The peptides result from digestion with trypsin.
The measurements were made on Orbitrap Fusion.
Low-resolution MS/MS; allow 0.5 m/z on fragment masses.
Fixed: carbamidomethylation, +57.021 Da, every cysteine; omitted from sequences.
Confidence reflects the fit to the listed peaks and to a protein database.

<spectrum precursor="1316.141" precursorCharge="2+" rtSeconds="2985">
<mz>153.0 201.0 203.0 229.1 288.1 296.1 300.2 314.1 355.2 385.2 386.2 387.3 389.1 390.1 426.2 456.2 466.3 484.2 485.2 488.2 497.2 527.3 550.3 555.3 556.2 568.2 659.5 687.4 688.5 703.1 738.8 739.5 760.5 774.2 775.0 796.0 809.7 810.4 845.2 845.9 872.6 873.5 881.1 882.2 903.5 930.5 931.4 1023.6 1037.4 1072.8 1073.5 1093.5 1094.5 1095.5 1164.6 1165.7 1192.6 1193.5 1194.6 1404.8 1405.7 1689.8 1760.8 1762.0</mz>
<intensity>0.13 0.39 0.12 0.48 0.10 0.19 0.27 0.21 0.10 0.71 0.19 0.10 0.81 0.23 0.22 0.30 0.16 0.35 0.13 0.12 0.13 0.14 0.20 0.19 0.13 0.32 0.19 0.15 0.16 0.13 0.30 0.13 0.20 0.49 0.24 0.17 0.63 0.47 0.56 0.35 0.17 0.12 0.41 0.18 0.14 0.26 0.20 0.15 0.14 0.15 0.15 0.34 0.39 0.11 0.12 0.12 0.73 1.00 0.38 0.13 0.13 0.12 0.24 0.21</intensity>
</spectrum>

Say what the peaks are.
153.0 b2-H2O, 300.2 b3, 389.1 y4, 390.1 y4 isotope, 488.2 y5, 550.3 b5, 687.4 b6, 688.5 y7, 738.8 b13^2, 809.7 b15^2, 845.2 b16^2, 872.6 y9, 873.5 y9 isotope, 930.5 b8, 931.4 b8 isotope, 1093.5 b9, 1164.6 a10, 1192.6 b10, 1404.8 b12, 1405.7 b12 isotope

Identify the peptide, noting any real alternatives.
AVEIHHGWYVPDAAAAAPSEAVPMAA (98%)

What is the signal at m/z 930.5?
m/z 930.5, ion b8, the first 8 residues (AVEIHHGW), charge 1+.